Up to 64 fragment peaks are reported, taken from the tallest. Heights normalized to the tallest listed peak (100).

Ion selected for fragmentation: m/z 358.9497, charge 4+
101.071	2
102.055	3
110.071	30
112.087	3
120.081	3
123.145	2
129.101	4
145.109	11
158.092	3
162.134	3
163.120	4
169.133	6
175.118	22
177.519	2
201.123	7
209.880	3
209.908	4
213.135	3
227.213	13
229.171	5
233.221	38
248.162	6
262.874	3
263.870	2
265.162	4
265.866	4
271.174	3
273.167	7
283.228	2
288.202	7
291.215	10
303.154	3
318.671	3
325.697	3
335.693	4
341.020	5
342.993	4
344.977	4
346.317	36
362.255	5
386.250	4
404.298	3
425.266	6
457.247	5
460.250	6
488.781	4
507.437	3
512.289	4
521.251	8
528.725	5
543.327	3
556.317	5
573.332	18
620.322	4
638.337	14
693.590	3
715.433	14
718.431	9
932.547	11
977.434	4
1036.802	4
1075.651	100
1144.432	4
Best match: (itraq4)-QIHDLQEHLR
Match probability: 99%
Modifications: an iTRAQ 4-plex tag on the N-terminus | Elemental formula: C59[13C]3H101N20[15N]O18 | Calculated mass: 1431.7704 Da | Precursor mass error: -0.5 ppm | Bond coverage: 6 of 9 | Neutral mass: 1431.770 Da
Peak assignments: 175.118 [y1], 288.202 [y2], 425.266 [y3], 213.135 [y3^2], 273.167 [b1], 386.250 [b2], 638.337 [b4], 158.092 [y1-NH3], 271.174 [y2-NH3], 620.322 [b4-H2O], 101.071 [imm Q], 102.055 [imm E], 110.071 [imm H], 112.087 [imm R-NH3], 145.109 [cleaved tag]

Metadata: Species in the dataset: Triticum aestivum and Triticum turgidum subsp. durum. Recorded for this sample: material: wholemeal flour (grain); extract: total extractable protein (50% 1-propanol, Tris-HCl, DTT), tryptic peptides; itraq mix: control cultivar (114, 116) and ATI-silenced line (115, 117). The proteins underwent trypsin digestion. For these measurements the instrument was Q Exactive HF.